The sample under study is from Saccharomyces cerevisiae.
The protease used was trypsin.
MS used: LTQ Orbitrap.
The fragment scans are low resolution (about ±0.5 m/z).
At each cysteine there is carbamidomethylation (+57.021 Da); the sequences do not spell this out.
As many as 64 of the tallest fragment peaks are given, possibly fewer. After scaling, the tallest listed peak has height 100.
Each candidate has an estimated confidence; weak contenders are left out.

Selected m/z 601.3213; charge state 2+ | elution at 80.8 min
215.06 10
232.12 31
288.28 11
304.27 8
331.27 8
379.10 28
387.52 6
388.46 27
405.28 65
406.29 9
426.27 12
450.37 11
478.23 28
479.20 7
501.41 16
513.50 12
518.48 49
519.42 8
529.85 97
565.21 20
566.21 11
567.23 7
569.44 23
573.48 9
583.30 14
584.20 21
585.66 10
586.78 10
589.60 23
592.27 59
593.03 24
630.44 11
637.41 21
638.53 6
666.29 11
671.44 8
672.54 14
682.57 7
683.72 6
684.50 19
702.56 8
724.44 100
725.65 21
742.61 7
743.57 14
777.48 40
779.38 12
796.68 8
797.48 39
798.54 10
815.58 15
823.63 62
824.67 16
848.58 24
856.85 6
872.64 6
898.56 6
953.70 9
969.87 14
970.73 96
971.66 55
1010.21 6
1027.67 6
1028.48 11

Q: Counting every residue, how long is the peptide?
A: 10 residues.

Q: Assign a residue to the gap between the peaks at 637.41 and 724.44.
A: A residue mass of 87.03, that of serine (S), matches the observed gap of 87.03.

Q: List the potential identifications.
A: {"ACFVSLITER[Label:13C(6)]": 0.98}

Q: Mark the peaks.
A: b2+ at 232.12 | b3+ at 379.10 | b4+ at 478.23 | b4+ isotope at 479.20 | b5+ at 565.21 | precursor-H2O++ at 592.27 | y5+ at 637.41 | y5+ isotope at 638.53 | y6+ at 724.44 | y7+ at 823.63 | y7+ isotope at 824.67 | y8+ at 970.73 | y8+ isotope at 971.66

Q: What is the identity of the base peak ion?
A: Ion y6+ is the peak at m/z 724.44: the last 6 residues (SLITER), charge 1+.

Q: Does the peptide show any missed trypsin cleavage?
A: None.